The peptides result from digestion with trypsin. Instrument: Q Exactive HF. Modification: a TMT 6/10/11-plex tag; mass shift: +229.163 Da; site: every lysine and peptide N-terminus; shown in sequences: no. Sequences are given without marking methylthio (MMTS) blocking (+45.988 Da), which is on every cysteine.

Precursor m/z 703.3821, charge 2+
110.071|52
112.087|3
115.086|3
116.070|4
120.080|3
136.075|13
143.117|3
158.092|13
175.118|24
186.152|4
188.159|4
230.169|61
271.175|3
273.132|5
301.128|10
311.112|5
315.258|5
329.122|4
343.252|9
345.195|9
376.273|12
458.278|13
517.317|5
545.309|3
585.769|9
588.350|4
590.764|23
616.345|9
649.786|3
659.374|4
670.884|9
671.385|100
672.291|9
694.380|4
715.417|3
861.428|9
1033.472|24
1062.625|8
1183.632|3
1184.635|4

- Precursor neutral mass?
  The neutral mass is 1404.750 Da, from (m/z − 1.00728) × 2.

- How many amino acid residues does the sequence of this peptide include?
  Its length is 11 residues.

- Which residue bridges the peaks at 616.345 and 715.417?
  Difference 99.072, in line with valine (V) (residue mass 99.068).

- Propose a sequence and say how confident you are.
  1. LDSAVQM[Oxidation]AGLR (near certain, 99%)

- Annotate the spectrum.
  - 112.087: R-NH3 immonium
- 158.092: y1-NH3
- 175.118: y1
- 230.169: tag ion
- 271.175: y2-NH3
- 315.258: a1
- 343.252: b1
- 458.278: b2
- 517.317: a3
- 545.309: b3
- 588.350: a4
- 616.345: b4
- 671.385: parent-CH4SO++
- 694.380: parent-H2O++
- 715.417: b5

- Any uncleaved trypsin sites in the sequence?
  Missed sites: 0.